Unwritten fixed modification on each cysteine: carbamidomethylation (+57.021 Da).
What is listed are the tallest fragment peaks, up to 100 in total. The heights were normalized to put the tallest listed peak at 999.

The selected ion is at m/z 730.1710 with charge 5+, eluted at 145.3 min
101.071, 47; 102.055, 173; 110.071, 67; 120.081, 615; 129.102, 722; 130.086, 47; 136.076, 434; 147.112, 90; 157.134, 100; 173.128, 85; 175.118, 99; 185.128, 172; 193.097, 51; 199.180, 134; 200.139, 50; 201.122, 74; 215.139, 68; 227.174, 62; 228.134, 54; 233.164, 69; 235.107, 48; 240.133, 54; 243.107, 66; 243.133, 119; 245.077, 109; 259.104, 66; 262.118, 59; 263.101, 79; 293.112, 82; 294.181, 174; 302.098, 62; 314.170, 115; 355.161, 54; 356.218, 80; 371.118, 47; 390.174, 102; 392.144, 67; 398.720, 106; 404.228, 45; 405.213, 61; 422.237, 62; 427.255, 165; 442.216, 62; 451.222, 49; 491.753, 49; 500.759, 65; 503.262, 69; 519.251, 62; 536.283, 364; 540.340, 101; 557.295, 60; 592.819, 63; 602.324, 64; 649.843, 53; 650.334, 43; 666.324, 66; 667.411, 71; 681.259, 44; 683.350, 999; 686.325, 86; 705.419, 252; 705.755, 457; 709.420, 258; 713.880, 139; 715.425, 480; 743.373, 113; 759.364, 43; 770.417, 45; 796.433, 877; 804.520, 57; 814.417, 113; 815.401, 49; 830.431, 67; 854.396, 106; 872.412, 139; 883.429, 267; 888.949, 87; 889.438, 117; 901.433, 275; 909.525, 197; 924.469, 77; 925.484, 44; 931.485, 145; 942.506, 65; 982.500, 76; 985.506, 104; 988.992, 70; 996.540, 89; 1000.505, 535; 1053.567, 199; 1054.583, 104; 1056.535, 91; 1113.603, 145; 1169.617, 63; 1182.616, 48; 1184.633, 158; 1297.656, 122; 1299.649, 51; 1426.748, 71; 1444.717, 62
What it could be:
1) KPPTFGDASVIALELLNSGYEFDEGSIIFNQFK: confident
Modifications: none | Elemental formula: C169H252N38O52 | Error: -1.6 ppm | Share of listed intensity explained: 72% | Bond coverage: 20 of 32 | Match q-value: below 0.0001 | Protein: ATP synthase F(1) complex subunit gamma, mitochondrial (Atp5f1c, Q91VR2) | Position in protein: 159-191 | Residues the ladder does not order: K1-D7, L13-E14, L16-E21
Annotated peaks: 101.071 [imm Q], 102.055 [imm E], 120.081 [imm F], 129.102 [y1-18], 130.086 [y1-17], 136.076 [imm Y], 147.112 [y1], 157.134 [int. IA-28], 173.128 [int. SI-28], 185.128 [int. IA], 199.180 [int. LL-28], 200.139 [int. LN-28], 201.122 [int. SI], 215.139 [int. LE-28], 227.174 [int. LL], 228.134 [int. LN], 235.107 [int. FD-28], 243.107 [int. NQ], 243.133 [int. LE], 245.077 [int. DE], 259.104 [int. NSG], 262.118 [int. FN], 263.101 [int. FD], 293.112 [int. YE], 294.181 [y2], 302.098 [int. DEG], 314.170 [int. ALE], 356.218 [int. LEL], 390.174 [int. FNQ], 392.144 [int. EFD], 398.720 [y6(2+)], 404.228 [y3-18], 405.213 [y3-17], 422.237 [y3], 427.255 [int. IALE], 442.216 [b9-18(2+)], 451.222 [b9(2+)], 491.753 [b10-18(2+)], 500.759 [b10(2+)], 503.262 [int. IFNQ], 519.251 [y4-17], 536.283 [y4], 557.295 [b11(2+)], 592.819 [b12(2+)], 666.324 [y5-17], 683.350 [y5], 713.880 [b14(2+)], 743.373 [b7], 770.417 [b15(2+)], 796.433 [y6], 814.417 [b8], 883.429 [b9-18], 901.433 [b9], 909.525 [y7], 982.500 [b10-18], 996.540 [y8], 1000.505 [b10], 1053.567 [y9], 1113.603 [b11], 1182.616 [y10], 1184.633 [b12], 1297.656 [y11], 1426.748 [b14], 1444.717 [y12]

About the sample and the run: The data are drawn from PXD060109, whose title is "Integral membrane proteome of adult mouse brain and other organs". The material is from Mus musculus. Enzyme: trypsin.